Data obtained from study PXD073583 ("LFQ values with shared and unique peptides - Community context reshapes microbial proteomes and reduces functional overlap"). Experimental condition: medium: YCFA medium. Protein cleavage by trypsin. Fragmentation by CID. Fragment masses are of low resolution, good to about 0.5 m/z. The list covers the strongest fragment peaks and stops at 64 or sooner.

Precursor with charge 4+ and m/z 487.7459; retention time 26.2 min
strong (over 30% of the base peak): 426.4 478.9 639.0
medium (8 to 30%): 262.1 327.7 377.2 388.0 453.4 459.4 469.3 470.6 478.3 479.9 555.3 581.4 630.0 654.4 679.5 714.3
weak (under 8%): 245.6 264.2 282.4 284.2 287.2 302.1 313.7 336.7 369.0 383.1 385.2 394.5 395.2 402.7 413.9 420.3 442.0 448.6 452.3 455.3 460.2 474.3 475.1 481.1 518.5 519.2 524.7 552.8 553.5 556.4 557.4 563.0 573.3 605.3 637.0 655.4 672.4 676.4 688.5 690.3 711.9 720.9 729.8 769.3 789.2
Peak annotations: y2 = 262.1, y3 = 377.2, y11^3 = 388.0, y12^3 = 426.4, y13^3 = 459.4, b9-H2O^2 = 478.3, y10^2 = 552.8, b5-H2O = 555.3, b5-H2O M+1 = 556.4, y11^2 = 581.4, y5 = 605.3, y12-H2O^2 = 630.0, y12^2 = 639.0, b6-H2O = 654.4, y6 = 676.4, y13-H2O^2 = 679.5, y13^2 = 688.5
Rank 1: EKTTIVDGEGNKADIDSR
Confidence: 0.99
PTMs: none; Theoretical neutral mass: 1946.9545 Da; Cleavages seen: 8 of 17; Precursor neutral mass: 1946.954 Da; Order not fixed by the main ion series: E1-I5, E9-K12, D14-I15, S17-R18